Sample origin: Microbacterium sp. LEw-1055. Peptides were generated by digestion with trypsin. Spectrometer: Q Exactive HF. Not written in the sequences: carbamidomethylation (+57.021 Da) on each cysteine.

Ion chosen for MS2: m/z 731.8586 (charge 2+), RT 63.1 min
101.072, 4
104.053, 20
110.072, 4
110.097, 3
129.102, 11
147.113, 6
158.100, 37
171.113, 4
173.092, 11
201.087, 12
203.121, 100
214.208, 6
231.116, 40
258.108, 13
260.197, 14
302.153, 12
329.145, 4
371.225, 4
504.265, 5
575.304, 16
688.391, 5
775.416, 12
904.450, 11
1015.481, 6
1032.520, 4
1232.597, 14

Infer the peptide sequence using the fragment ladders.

Given a precursor m/z of 731.8586 and a charge of 2+, the neutral mass equals 1461.703 Da.

y fragments, read from the C-terminus, starting with one water and one proton (19.018):
y1 147.113: +128.095 = K
y2 260.197: +113.084 = L/I
y4 504.265: +244.068 = possibly D + E
y5 575.304: +71.039 = A
y6 688.391: +113.087 = L/I
y7 775.416: +87.025 = S
y8 904.450: +129.034 = E
y9 1032.520: +128.070 = Q
y11 1232.597: +200.077 = possibly A + E
From the last y ion up to MH+: 230.11 = possibly M + V

b series, N-terminal end first, starting from the mass of a proton (1.007):
b2 231.116: +230.109 = possibly E + T, or M + V
b3 302.153: +71.037 = A

Joining the ladders at b 302.153 and y 1032.520: 129.04 = E

From these steps alone: [gap 230.109]AEQESLA[gap 244.068]LK. L = Leu or Ile.

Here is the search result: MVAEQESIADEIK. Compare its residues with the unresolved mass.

MV accounts for the 230.109 gap (calc. 230.109).
DE accounts for the 244.068 gap (calc. 244.070).
Whole peptide: calculated 1461.702 Da, measured 1461.703.

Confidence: 99%
Annotated peaks:
101.072 → imm. Q
104.053 → imm. M
129.102 → y1-H2O
147.113 → y1
171.113 → int. VA
173.092 → int. AE-CO
201.087 → int. AE
203.121 → a2
231.116 → b2
258.108 → int. EQ
260.197 → y2
302.153 → b3
329.145 → int. AEQ
371.225 → y3-H2O
504.265 → y4
575.304 → y5
688.391 → y6
775.416 → y7
904.450 → y8
1015.481 → y9-NH3
1032.520 → y9
1232.597 → y11